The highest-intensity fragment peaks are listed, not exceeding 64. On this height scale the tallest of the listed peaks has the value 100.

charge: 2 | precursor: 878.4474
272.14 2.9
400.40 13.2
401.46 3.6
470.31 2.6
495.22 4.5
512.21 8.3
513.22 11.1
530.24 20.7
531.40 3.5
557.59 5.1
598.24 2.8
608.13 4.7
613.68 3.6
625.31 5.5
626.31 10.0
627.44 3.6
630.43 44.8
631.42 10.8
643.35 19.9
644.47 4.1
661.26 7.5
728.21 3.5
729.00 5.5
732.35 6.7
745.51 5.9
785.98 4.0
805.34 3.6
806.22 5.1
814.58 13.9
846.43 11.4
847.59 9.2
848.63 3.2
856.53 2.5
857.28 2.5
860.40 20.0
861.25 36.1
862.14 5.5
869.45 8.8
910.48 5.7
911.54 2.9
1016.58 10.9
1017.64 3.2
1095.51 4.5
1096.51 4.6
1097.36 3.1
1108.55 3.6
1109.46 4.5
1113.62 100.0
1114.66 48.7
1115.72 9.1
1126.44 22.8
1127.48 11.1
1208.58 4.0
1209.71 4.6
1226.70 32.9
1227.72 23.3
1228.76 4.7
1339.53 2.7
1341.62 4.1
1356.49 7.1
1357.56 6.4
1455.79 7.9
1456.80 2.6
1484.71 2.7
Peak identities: 1113.62 y10; 1114.66 y10 13C; 630.43 y5; 1226.70 y11; 1126.44 b11; 530.24 b5; 643.35 b6; 814.58 y15++; 400.40 y3; 846.43 y7; 513.22 b5-NH3; 1127.48 b11 13C; 1016.58 y9; 631.42 y5 13C; 626.31 b6-NH3; 869.45 prec-H2O++; 512.21 b5-H2O; 1455.79 y13; 745.51 y6; 910.48 b9; 625.31 b6-H2O; 1096.51 y10-NH3; 1109.46 b11-NH3; 644.47 b6 13C; 785.98 y14++; 627.44 b6-NH3 13C; 401.46 y3 13C; 1108.55 b11-H2O; 531.40 b5 13C; 1017.64 y9 13C; 1097.36 y10-NH3 13C; 911.54 b9 13C; 272.14 y2; 1484.71 b14
Best match: KGDNDLPGLTDTEKPR
How sure: very strong
Alternative assignments: none
PTMs: none
Matched intensity: 69%
Bonds covered: 11 of 15
Protein match: 40S ribosomal protein S6 (LOC_Os03g27260, Q75LR5)
Position in protein: 118-133
Protein's organism: Oryza sativa
Neutral mass: 1754.880 Da
Residues the ladder does not order: N4-D5, G8-L9, T12-E13, P15-R16

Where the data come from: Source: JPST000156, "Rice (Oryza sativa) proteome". organism=Oryza sativa. Shotgun proteogenomics of undifferentiated cultured rice cells to build a proteome database that maps peptides to the rice genome and finds novel gene features. Tryptic digests were analysed unfractionated or after strong cation exchange or isoelectric focusing fractionation. Sample conditions: material: undifferentiated cultured cells; extract: tryptic digest. Proteins were cut into peptides with trypsin. Acquisition was done on LTQ Orbitrap. Fragment tolerance: 0.5 m/z.